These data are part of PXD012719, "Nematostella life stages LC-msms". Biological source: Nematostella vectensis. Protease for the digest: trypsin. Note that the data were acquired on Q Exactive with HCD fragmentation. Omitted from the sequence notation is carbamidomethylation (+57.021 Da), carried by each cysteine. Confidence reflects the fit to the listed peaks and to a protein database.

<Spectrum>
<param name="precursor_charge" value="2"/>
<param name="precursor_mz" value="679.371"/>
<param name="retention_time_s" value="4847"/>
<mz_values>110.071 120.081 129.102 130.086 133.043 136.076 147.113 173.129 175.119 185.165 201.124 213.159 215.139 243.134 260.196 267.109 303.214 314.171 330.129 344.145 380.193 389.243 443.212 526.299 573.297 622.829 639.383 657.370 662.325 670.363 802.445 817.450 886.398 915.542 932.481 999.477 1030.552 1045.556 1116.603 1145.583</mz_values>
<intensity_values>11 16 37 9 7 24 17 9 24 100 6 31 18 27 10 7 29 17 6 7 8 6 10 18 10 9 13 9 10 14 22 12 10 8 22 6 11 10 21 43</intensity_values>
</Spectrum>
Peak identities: 110.07 = Imm-H, 129.10 = y1-H2O, 130.09 = y1-NH3, 136.08 = Imm-Y, 147.11 = y1, 185.17 = a2, 213.16 = b2, 215.14 = internal EL-CO, 243.13 = internal EL, 260.20 = y2, 267.11 = internal HE, 330.13 = internal VDD, 344.15 = internal DDL, 380.19 = internal LHE, 389.24 = y3, 443.21 = b4, 526.30 = y4, 573.30 = y9 2+, 622.83 = y10 2+, 639.38 = y5, 670.36 = precursor-H2O 2+, 802.45 = y6, 1030.55 = y8, 1145.58 = y9
ID: LVDDLYLHELK (0.99)
PTMs: none
Theoretical neutral mass: 1356.7289 Da
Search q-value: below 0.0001
Observed mass: 1356.727 Da